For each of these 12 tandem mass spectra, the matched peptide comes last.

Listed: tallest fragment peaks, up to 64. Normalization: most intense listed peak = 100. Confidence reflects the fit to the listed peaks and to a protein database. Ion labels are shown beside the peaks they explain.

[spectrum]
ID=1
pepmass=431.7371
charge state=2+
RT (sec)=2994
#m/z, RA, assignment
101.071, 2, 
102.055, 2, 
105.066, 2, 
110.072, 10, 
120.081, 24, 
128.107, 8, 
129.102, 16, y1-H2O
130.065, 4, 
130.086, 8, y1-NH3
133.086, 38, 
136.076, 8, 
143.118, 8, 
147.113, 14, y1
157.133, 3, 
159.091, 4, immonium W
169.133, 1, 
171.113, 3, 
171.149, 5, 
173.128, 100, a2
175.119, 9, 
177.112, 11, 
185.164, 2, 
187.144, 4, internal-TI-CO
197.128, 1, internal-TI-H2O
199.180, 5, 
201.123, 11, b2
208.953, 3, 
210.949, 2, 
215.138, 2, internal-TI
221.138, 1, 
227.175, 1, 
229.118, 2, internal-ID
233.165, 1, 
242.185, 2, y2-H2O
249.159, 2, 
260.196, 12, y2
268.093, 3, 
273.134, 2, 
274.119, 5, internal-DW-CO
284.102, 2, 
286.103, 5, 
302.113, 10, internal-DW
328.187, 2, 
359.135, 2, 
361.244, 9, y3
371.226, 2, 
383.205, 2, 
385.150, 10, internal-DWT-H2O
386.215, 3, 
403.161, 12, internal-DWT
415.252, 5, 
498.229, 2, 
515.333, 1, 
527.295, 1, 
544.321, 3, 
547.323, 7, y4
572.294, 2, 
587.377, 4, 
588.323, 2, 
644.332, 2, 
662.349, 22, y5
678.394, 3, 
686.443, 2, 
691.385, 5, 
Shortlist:
- SIDWTIK (high)
Modifications: none
Monoisotopic mass: 861.4596 Da
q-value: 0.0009
Order not fixed by the main ion series: S1-I2

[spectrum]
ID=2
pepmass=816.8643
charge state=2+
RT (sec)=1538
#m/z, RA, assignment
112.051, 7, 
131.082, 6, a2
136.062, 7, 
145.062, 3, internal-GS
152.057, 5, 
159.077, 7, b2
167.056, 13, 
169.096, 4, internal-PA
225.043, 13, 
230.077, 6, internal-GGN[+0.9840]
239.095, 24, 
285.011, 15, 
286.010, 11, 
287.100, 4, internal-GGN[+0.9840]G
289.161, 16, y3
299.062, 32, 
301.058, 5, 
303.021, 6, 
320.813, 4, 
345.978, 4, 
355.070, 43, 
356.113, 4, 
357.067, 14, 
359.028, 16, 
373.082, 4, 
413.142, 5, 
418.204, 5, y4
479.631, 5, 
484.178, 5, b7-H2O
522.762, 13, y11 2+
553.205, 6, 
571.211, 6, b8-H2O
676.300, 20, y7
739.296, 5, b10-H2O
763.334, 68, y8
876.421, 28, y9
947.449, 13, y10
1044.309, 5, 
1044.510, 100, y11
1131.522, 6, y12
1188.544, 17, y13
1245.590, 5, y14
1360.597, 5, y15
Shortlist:
- SAGGN[+0.9840]GGSPAISGNSEGGR (fairly high)
Modifications: deamidation on N5
Monoisotopic mass: 1631.7136 Da
Order not fixed by the main ion series: S1-A2, G13-S15, G17-R19

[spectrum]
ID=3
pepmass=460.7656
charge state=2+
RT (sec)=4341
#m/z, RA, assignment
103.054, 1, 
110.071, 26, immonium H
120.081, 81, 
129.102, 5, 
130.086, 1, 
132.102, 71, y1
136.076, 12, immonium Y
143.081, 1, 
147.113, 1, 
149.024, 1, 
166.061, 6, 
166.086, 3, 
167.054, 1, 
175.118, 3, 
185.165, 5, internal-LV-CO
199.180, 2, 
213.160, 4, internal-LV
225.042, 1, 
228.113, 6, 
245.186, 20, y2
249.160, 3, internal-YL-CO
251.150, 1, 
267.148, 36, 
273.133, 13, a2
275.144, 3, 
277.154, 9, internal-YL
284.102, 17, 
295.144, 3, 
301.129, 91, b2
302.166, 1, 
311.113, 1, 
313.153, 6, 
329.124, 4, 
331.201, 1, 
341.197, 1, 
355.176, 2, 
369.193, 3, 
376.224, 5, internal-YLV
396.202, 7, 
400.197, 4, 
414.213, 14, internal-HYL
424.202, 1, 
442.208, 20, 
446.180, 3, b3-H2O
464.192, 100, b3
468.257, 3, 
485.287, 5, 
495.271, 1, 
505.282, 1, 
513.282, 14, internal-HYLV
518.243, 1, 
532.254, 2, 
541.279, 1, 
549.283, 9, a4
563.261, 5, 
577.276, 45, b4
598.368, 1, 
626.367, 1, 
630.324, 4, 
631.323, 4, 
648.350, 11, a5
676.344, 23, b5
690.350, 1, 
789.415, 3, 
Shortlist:
- YHYLVLL (fairly high)
Modifications: none
Monoisotopic mass: 919.5167 Da
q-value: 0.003
Organism: Drosophila melanogaster
Order not fixed by the main ion series: Y1-H2

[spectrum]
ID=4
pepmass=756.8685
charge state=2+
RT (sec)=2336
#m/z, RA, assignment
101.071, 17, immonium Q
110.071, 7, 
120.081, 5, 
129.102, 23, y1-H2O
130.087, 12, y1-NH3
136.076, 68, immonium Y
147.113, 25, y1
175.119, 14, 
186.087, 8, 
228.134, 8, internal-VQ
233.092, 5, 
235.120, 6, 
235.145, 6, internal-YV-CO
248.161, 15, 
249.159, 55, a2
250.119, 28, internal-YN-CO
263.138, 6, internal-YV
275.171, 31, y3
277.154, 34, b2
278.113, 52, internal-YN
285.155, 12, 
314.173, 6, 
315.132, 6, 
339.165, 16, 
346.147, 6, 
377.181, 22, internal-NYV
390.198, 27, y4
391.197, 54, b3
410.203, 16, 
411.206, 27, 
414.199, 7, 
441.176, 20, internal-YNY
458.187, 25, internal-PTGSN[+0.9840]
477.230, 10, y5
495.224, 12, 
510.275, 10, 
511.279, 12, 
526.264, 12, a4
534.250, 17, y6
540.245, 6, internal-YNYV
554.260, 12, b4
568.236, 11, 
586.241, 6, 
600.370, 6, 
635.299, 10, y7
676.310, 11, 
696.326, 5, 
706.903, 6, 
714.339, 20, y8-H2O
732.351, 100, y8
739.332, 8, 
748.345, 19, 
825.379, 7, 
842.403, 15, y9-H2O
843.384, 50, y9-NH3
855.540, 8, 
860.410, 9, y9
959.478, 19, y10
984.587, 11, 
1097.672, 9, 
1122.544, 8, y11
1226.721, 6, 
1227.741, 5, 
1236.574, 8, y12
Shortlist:
- IYNYVQPTGSN[+0.9840]GAK (high)
Modifications: deamidation on N11
Monoisotopic mass: 1511.7256 Da
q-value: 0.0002
Order not fixed by the main ion series: I1-Y2, G12-A13

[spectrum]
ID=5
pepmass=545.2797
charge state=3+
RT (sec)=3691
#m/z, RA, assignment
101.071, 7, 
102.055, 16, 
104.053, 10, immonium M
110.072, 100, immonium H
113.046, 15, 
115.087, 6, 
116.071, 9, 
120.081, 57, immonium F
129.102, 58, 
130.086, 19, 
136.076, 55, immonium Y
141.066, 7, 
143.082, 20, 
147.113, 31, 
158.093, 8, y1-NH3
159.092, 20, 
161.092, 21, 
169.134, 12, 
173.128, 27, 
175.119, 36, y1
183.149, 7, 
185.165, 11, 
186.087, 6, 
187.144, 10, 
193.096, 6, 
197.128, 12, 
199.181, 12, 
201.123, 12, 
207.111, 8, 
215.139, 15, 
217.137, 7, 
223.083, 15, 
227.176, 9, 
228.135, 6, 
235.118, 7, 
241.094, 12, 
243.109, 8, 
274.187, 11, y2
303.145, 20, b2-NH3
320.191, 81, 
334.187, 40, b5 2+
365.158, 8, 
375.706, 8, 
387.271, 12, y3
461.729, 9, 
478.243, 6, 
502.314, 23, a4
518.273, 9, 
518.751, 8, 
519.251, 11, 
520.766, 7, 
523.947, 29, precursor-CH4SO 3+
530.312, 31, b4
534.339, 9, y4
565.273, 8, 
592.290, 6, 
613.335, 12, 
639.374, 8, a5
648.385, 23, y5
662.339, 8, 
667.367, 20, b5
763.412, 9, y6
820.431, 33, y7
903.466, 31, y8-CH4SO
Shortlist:
- YRPIHM[+15.9949]GDNFIVR (high)
Modifications: oxidation on M6
Monoisotopic mass: 1632.8195 Da
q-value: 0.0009
Order not fixed by the main ion series: Y1-I4

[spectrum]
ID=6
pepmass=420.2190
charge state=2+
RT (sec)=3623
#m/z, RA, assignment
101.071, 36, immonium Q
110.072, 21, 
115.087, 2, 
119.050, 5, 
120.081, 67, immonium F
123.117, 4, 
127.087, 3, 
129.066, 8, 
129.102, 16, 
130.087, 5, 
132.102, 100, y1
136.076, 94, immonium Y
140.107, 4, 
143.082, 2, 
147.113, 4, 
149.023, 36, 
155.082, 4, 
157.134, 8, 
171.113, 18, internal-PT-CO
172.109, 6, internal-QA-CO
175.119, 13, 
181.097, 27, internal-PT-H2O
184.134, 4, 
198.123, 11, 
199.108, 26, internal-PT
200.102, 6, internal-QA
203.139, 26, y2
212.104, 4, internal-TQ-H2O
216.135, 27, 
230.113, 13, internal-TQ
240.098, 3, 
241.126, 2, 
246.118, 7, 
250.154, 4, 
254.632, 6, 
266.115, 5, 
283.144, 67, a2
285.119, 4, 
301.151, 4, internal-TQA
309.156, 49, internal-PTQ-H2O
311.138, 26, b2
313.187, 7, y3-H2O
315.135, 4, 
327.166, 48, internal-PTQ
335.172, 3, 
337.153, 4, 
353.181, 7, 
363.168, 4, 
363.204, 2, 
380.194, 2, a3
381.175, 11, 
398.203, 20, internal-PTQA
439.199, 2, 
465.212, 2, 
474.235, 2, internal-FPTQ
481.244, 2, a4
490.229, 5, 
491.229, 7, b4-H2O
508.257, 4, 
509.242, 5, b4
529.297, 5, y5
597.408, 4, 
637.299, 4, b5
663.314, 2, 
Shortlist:
- YFPTQAL (fairly high)
Modifications: none
Monoisotopic mass: 838.4225 Da
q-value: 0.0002
Order not fixed by the main ion series: Y1-F2, P3-T4

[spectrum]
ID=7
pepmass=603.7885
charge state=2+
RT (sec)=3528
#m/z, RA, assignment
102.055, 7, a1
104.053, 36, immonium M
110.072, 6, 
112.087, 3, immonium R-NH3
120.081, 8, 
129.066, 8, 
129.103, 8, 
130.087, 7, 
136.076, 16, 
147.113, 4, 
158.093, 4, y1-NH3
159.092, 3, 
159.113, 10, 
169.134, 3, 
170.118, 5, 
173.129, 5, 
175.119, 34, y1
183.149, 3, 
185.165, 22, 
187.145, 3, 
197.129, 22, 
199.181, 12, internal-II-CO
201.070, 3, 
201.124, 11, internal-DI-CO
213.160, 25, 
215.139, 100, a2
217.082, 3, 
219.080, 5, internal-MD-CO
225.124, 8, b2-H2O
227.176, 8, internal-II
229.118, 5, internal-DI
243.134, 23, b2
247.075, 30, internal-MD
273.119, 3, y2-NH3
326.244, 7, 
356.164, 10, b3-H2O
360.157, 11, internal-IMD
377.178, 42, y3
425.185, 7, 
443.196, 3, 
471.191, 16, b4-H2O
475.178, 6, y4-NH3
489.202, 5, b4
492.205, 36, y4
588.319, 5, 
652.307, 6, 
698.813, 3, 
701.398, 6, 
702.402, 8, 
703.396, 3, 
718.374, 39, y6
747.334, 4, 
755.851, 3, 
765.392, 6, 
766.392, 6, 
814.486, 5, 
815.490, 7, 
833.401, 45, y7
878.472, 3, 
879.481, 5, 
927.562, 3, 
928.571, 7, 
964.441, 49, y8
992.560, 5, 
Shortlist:
- EIMDIIDSDR (high)
Modifications: none
Monoisotopic mass: 1205.5598 Da
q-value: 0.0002
Organism: Drosophila melanogaster
Order not fixed by the main ion series: E1-I2, S8-D9

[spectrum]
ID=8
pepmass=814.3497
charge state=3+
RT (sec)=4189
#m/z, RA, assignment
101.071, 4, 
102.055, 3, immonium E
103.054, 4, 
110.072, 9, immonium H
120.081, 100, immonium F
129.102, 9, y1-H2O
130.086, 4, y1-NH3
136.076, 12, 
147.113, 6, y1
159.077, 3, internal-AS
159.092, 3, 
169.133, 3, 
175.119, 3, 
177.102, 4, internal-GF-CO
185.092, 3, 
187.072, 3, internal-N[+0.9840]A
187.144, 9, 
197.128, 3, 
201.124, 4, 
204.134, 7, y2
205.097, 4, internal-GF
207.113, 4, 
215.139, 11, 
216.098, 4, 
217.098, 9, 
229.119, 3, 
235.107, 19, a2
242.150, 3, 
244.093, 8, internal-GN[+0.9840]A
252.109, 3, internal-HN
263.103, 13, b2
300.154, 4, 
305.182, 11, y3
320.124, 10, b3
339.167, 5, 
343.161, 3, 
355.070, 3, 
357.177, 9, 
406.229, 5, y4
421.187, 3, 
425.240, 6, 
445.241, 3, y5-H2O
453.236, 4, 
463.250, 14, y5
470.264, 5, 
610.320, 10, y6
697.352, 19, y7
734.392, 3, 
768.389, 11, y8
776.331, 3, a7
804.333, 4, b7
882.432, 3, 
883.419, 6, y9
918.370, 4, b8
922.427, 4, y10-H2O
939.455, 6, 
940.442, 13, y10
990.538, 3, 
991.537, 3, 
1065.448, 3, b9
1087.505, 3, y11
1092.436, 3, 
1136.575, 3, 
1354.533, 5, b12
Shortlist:
- FDGFEAHNFSSDFGN[+0.9840]ASFGTTGK (fairly high)
Modifications: deamidation on N15
Monoisotopic mass: 2440.0244 Da
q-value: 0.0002
Organism: Drosophila melanogaster
Order not fixed by the main ion series: F1-D2, F4-H7, S10-D12

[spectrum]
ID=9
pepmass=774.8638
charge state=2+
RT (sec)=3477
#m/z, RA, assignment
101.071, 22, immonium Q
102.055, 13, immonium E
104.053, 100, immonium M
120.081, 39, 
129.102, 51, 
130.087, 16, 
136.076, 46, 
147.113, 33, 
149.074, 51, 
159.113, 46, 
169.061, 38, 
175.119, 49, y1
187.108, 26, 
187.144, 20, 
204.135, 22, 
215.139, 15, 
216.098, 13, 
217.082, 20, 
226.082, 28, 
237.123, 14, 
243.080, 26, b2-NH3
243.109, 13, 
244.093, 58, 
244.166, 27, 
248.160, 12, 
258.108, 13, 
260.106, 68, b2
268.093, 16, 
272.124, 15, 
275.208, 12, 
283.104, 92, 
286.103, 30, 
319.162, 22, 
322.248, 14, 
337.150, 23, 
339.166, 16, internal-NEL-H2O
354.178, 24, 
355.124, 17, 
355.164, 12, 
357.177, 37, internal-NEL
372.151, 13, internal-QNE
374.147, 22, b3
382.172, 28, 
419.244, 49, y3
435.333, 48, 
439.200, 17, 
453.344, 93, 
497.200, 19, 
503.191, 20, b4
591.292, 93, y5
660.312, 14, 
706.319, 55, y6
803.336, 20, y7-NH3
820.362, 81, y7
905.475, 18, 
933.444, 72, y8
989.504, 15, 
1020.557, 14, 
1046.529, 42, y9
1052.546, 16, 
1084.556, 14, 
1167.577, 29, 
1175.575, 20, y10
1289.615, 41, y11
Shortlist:
- MQNELLNN[+0.9840]GDMLR (high)
Modifications: deamidation on N8
Monoisotopic mass: 1547.7072 Da
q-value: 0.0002
Organism: Drosophila melanogaster
Order not fixed by the main ion series: M1-Q2, G9-D10, M11-L12

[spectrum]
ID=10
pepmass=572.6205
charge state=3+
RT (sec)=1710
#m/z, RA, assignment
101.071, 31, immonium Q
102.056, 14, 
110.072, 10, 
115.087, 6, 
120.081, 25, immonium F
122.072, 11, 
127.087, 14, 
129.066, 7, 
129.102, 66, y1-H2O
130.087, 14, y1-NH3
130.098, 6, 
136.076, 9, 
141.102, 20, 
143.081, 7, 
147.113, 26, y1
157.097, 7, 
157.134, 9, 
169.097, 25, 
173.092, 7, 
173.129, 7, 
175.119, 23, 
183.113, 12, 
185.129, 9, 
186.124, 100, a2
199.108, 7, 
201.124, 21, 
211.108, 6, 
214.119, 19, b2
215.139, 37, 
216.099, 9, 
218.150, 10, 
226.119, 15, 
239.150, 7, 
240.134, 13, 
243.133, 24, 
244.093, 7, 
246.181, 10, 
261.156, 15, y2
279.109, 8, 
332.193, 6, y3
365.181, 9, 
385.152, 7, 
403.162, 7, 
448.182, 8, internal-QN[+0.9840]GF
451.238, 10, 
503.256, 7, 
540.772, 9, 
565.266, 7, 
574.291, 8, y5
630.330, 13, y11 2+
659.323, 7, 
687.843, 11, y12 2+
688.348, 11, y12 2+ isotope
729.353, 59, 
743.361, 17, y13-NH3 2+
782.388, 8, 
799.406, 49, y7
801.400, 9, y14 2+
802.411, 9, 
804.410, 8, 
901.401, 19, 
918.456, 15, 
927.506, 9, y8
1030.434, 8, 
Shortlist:
- NVQN[+0.9840]GFQKPQNQANK (high)
Modifications: deamidation on N4
Monoisotopic mass: 1714.8387 Da
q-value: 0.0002
Organism: Drosophila melanogaster
Order not fixed by the main ion series: G5-Q7, P9-Q10, N11-Q12

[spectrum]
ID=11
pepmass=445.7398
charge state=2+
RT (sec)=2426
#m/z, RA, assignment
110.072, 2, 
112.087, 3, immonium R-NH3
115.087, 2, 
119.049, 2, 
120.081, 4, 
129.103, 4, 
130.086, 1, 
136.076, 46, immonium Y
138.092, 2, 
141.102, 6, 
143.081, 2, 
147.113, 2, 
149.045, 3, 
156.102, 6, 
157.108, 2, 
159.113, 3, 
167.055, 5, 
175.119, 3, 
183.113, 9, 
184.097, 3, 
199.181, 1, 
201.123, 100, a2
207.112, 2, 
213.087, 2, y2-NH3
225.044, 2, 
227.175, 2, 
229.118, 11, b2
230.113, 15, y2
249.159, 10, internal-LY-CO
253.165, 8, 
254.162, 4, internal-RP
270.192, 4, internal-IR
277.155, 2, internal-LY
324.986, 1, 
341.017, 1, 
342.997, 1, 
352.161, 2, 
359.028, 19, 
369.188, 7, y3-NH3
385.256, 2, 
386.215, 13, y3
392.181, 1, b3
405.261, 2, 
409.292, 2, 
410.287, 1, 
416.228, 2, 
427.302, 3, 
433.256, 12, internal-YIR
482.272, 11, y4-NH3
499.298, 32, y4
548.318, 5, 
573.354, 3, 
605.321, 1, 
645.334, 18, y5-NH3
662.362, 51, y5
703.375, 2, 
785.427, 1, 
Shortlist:
- DLYIRPN (fairly high)
Modifications: none
Monoisotopic mass: 889.4658 Da
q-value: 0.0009
Organism: Drosophila melanogaster
Order not fixed by the main ion series: D1-L2, P6-N7

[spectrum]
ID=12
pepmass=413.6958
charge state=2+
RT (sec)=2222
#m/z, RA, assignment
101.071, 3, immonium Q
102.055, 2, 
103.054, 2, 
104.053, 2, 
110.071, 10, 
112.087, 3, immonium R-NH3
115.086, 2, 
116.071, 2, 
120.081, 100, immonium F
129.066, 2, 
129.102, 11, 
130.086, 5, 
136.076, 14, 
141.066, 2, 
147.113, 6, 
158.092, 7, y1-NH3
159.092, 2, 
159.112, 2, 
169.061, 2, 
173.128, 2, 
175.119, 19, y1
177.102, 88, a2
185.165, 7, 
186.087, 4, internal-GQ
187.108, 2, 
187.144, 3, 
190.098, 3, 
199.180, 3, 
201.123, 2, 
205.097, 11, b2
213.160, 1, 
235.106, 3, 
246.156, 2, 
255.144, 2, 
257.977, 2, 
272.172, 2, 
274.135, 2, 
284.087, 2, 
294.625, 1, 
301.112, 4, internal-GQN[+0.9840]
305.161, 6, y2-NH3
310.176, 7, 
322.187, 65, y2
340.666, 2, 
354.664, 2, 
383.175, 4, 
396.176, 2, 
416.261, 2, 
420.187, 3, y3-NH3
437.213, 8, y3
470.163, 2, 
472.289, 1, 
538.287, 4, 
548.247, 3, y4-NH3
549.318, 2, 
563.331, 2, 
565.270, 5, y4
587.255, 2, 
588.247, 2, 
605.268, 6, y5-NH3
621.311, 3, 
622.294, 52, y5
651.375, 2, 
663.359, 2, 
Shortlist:
- GFGQN[+0.9840]FR (high)
Modifications: deamidation on N5
Monoisotopic mass: 825.3770 Da
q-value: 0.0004
Order not fixed by the main ion series: G1-F2

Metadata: In terms of species, the sample is from Drosophila melanogaster. Protein digestion was performed with trypsin. Precursors were fragmented using HCD; instrument: Q Exactive.